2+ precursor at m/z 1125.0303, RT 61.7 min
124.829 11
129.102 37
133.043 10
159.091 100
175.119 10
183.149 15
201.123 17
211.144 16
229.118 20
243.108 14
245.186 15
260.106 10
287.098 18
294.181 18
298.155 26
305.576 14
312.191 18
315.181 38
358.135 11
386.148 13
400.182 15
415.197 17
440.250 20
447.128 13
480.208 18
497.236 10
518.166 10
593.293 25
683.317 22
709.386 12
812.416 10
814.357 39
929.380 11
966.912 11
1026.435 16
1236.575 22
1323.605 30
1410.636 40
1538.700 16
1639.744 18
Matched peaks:
175.119: y(1)
183.149: internal PL-CO
201.123: a(2)
211.144: internal PL
229.118: b(2)
287.098: internal DGN
294.181: internal PLT-H2O
312.191: internal PLT
400.182: b(4)
440.250: internal PLTQ
480.208: b(5)-NH3
497.236: b(5)
593.293: b(6)-NH3
683.317: y(5)
814.357: y(6)
929.380: y(7)
1026.435: y(8)
1236.575: y(10)
1323.605: y(11)
1410.636: y(12)
1538.700: y(13)
1639.744: y(14)
First choice: LDGNPLTQSSLPPDMYECLR
Probability correct: 99%
Elemental formula: C96H153N25O33S2
Precursor mass error: -1.9 ppm
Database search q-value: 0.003
From protein: Lumican (Lum, P51885)
Taxon: Mus musculus
Residues the ladder does not order: L1-D2, G3-N4, L11-P12, Y16-L19

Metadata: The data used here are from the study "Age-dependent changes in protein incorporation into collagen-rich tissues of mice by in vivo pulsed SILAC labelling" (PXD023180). Organism of origin: Mus musculus. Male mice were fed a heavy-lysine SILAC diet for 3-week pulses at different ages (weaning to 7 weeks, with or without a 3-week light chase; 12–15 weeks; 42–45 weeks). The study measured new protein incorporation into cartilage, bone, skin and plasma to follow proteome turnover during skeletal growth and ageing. Sample details: treatment: pulsed SILAC heavy lysine diet. Protein cleavage by trypsin. Acquired with HCD fragmentation.